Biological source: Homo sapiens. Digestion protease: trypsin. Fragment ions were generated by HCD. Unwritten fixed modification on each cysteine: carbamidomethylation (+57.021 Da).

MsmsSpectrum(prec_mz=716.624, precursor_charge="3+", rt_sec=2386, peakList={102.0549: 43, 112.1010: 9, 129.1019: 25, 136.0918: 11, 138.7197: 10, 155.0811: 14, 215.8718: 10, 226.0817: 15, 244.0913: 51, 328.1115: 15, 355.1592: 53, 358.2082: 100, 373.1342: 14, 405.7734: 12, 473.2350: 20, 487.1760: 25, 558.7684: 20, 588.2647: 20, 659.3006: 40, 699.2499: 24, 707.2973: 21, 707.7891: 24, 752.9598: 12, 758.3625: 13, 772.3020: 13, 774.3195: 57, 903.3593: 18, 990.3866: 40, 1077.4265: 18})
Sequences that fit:
  NEENTEPGAESSEN(+0.98)ADDPNK (confidence 99%)
Formula: C83H126N24O43
Calculated monoisotopic mass: 2146.8411 Da
Protein match: Matrin-3 (MATR3, P43243)
Taxon: Homo sapiens
Order not shown by the fragments: N1-E2, T5-E10, P18-K20
Ions assigned: y3 +PNK (358.2082), y4 +D (473.2350), y5 +D (588.2647), y6 +A (659.3006), y7 +N(+0.98) (774.3195), y8 +E (903.3593), y9 +S (990.3866), y10 +S (1077.4265), b2 +NE (244.0913), b3 +E (373.1342), b4 +N (487.1760), y1-H2O (129.1019), y14-H2O²⁺ (707.2973), y14-NH3²⁺ (707.7891), y15-NH3²⁺ (772.3020), b2-H2O (226.0817), b6-H2O (699.2499), internal PG (155.0811), internal DDP (328.1115), internal EPGA (355.1592), imm E (102.0549)